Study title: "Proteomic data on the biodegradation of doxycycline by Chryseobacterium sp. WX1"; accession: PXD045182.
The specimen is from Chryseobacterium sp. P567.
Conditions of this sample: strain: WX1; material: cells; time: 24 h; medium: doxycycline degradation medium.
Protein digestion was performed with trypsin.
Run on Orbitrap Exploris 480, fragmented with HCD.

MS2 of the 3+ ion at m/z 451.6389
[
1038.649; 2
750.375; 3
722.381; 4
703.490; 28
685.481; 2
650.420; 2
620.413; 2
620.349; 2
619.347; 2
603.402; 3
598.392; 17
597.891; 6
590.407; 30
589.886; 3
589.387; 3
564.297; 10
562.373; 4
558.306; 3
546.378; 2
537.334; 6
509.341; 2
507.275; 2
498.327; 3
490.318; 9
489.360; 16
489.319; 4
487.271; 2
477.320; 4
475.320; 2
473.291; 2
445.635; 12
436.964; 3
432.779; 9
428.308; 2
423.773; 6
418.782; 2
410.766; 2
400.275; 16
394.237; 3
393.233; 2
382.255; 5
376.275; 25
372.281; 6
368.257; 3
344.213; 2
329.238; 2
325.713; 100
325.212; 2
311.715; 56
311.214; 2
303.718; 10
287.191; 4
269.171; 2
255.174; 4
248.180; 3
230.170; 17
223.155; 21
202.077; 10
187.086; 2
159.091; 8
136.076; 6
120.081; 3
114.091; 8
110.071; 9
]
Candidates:
1) [TMT6plex]-GLHLTLK[TMT6plex]I - 0.85
2) anything else - 0.15
Modified residues: a TMT 6/10/11-plex tag on the N-terminus and a TMT 6/10/11-plex tag on K7
Molecular formula: C58[13C]8H115N13[15N]2O14
Calculated mass: 1351.8957 Da
Mass error: -0.6 ppm
Intensity explained: 46%
Backbone bonds with an ion: 5 of 7
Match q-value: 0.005
Neutral mass: 1351.895 Da
Termini: one end was not made by the enzyme
Order not fixed by the main ion series: T5-L6, K7-I8
Peak labels: {"110.071": "immonium H", "114.091": "y1-H2O", "230.170": "intact tag", "269.171": "b3(2+)", "287.191": "b1", "325.713": "b4(2+)", "372.281": "a2", "400.275": "b2", "423.773": "b6-H2O(2+)", "432.779": "b6(2+)", "445.635": "p-H2O(3+)", "477.320": "y6(2+)", "489.360": "y2", "509.341": "a3", "537.334": "b3", "650.420": "b4", "685.481": "y4-H2O", "703.490": "y4"}